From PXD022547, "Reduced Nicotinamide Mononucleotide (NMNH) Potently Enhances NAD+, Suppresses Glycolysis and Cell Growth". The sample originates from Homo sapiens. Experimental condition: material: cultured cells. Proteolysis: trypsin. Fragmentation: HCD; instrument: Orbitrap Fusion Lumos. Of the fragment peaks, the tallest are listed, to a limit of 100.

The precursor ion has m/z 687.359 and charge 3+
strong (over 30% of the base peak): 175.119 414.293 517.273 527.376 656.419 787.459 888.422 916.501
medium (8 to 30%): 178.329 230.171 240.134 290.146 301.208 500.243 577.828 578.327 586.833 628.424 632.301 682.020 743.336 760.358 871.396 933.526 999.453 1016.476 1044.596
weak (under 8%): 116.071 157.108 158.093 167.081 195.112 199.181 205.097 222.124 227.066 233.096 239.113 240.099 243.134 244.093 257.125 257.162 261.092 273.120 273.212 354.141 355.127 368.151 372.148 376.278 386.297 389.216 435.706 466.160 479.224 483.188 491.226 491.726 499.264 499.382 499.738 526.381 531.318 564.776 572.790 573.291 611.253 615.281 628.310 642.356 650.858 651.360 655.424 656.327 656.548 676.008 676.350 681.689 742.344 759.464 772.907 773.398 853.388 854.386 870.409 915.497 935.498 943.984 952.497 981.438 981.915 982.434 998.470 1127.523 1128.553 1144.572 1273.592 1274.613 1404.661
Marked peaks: 157.108 -> y1-18, 158.093 -> y1-17, 175.119 -> y1, 195.112 -> y3(2+), 230.171 -> whole tag, 273.120 -> y2-17, 290.146 -> y2, 389.216 -> y3, 435.706 -> y7-18(2+), 499.264 -> y4-18, 499.738 -> y8-18(2+), 500.243 -> y4-17, 517.273 -> y4, 577.828 -> b8-18(2+), 578.327 -> b8-18(2+) 13C, 586.833 -> b8(2+), 632.301 -> y5, 650.858 -> b9(2+), 651.360 -> b9(2+) 13C, 681.689 -> precursor-17(3+), 742.344 -> y6-18, 743.336 -> y6-17, 760.358 -> y6, 870.409 -> y7-18, 871.396 -> y7-17, 888.422 -> y7, 998.470 -> y8-18, 999.453 -> y8-17, 1016.476 -> y8, 1044.596 -> b7
Top candidate: ALIEMEK[TMT6plex]QQQDQVDR
Estimated confidence: very strong, 99%
Molecular formula: C83[13C]4H147N24[15N]O30S; Bond coverage: 8 of 14; Order not fixed by the main ion series: A1-K7